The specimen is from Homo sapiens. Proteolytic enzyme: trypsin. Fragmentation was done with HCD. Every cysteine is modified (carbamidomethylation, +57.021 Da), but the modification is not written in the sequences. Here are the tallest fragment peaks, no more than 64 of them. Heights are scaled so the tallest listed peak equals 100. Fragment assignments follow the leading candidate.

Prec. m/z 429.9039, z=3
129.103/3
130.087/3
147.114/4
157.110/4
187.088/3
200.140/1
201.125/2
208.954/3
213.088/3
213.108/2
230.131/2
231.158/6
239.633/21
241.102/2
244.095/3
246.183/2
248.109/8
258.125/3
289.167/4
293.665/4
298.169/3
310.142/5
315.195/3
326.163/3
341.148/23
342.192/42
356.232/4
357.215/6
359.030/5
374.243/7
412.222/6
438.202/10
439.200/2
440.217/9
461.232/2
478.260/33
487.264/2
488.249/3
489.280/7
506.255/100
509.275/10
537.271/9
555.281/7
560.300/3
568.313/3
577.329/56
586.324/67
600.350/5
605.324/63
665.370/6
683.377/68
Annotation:
- y1 +K, 147.114
- y2 +V, 246.183
- y3 +Q, 374.243
- y5 +PD, 586.324
- y5 2+, 293.665
- y6 +P, 683.377
- y6 2+, 342.192
- b3 +RWY, 506.255
- b4 +V, 605.324
- y1-H2O, 129.103
- y1-NH3, 130.087
- y3-H2O, 356.232
- y3-NH3, 357.215
- y5-H2O, 568.313
- y6-H2O, 665.370
- b2-NH3, 326.163
- b3-H2O, 488.249
- a2, 315.195
- a3, 478.260
- a4, 577.329
- int PD, 213.088
- int DQ, 244.095
- int PPD, 310.142
- int PDQ, 341.148
- int PPDQ, 438.202
- int PDQV, 440.217
- int PPDQV, 537.271
Best match: RWYVPPDQVK (confidence 99%)
Mods: none
Calculated monoisotopic mass: 1286.6772 Da
Mass error: +9.9 ppm
Matched intensity: 83%
Organism: Homo sapiens
Stretches of unproven order: R1-Y3, P6-D7